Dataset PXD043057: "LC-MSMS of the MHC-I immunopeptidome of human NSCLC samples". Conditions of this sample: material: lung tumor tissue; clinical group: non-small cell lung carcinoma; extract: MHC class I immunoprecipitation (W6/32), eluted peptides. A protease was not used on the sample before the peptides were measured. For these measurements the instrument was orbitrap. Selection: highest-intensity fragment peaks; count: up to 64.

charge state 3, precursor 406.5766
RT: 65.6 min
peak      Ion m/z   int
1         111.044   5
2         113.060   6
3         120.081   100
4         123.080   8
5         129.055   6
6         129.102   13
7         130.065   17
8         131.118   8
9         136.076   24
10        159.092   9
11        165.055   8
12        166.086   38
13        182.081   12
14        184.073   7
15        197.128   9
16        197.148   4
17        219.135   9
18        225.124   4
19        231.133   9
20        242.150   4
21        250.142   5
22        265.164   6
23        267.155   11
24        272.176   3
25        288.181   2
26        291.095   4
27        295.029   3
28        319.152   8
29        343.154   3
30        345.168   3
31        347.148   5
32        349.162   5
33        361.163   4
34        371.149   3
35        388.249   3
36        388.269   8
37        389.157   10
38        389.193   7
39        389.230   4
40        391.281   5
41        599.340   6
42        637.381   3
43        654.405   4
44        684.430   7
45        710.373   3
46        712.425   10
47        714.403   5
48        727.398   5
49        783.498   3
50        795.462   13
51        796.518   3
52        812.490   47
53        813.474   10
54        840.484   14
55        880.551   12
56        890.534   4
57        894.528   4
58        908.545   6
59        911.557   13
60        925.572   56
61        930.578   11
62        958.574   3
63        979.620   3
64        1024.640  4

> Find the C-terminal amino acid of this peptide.
The residue is phenylalanine (F).

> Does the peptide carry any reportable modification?
No modification to report.

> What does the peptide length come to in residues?
A total of 9 residues.

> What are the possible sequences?
LQKRQWIVF (prob. 98%)

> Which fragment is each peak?
120.08 Imm-F, 159.09 Imm-W, 166.09 y1, 225.12 b2-NH3, 242.15 b2, 599.34 internal-KRQW, 637.38 b5-NH3, 654.41 b5, 812.49 a6, 840.48 b6

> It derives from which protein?
Cytoplasmic dynein 1 heavy chain 1 (DYNC1H1, Q14204), residues 2295 to 2303.

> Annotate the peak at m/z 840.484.
The signal at m/z 840.484 is annotated b6: the first 6 residues (LQKRQW), charge 1+.